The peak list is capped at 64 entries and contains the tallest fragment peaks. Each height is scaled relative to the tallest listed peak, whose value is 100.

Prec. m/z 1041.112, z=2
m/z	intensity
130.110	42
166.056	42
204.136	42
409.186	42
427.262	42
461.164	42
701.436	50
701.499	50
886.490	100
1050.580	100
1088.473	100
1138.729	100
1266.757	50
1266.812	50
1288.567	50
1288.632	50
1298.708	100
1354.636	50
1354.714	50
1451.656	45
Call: VKVTVC(+57.02)GAAGGIGQPLSLLLK (60%)
Peak labels: 1138.729 [y11] | 1266.757 [y13 +AG] | 886.490 [b9] | 1298.708 [b14]

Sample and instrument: Conditions of this sample: organism: Schwanniomyces etchellsii; strain: CECT 11406; material: yeast cells. Enzymatic digestion was performed using trypsin. Analysis was carried out on TripleTOF 6600+.